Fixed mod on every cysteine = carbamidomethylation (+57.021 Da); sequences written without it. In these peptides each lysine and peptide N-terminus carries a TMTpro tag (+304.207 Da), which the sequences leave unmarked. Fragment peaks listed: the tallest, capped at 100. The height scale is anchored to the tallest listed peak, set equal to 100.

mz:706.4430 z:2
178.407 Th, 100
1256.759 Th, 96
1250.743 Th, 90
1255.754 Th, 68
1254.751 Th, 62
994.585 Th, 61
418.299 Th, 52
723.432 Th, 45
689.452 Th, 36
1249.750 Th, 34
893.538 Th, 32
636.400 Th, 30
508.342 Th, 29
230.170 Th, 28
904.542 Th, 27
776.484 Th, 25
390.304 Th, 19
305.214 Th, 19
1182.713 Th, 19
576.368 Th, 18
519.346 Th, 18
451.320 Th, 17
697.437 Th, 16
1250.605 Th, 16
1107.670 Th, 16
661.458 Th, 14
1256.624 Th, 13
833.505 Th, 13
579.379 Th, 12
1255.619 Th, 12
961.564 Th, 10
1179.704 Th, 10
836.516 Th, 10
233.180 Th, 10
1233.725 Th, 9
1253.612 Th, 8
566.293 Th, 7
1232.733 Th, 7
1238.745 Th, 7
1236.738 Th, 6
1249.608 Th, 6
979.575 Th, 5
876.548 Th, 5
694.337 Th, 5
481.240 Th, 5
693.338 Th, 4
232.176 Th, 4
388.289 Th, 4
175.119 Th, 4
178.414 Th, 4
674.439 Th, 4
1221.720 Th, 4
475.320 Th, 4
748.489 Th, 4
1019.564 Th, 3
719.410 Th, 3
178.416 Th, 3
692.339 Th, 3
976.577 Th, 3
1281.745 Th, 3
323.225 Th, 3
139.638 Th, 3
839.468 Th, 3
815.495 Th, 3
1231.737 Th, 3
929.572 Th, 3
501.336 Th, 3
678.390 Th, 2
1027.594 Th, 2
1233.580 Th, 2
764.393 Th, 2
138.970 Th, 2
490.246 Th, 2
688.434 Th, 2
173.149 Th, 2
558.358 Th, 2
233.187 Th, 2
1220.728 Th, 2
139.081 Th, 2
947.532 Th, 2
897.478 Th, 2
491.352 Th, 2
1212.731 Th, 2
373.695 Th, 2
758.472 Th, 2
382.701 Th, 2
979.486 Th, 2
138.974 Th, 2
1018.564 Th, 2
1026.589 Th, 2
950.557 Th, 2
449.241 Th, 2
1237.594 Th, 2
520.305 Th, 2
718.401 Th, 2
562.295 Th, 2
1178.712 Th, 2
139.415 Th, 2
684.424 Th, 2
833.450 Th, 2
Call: LTGLSGAGK, 0.99
Chemical formula: C50[13C]14H112N12[15N]4O18; Explained intensity: 41%; Backbone bonds with an ion: 8 of 8; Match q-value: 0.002; Observed mass: 1410.871 Da; Peptide ends: one end was not made by the enzyme; Residues the ladder does not order: none
Fragment ions: 305.214: whole tag | 390.304: a1 | 418.299: b1 | 451.320: y1 | 491.352: a2 | 501.336: b2-H2O | 508.342: y2 | 519.346: b2 | 558.358: b3-H2O | 576.368: b3 | 579.379: y3 | 636.400: y4 | 661.458: a4 | 689.452: b4 | 697.437: precursor-H2O++ | 723.432: y5 | 748.489: a5 | 758.472: b5-H2O | 776.484: b5 | 815.495: b6-H2O | 833.505: b6 | 836.516: y6 | 876.548: a7 | 893.538: y7 | 904.542: b7 | 961.564: b8 | 976.577: y8-H2O | 994.585: y8

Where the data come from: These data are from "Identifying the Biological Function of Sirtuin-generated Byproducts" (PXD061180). The origin of the sample is Homo sapiens. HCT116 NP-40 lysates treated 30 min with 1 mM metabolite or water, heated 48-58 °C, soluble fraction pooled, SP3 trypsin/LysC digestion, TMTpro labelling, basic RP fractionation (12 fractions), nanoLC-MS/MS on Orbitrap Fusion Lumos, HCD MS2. Experimental condition: strain: HCT116; material: cell lysate; extract: soluble fraction after 48-58 °C heat gradient; multiplexed treatments: water control, O-acetyl-ADP-ribose, ADP-ribose, nicotinamide, NAD, AMP (1 mM each). Enzymatic digestion was performed using trypsin. Acquisition details: instrument Orbitrap Fusion Lumos, fragmentation HCD.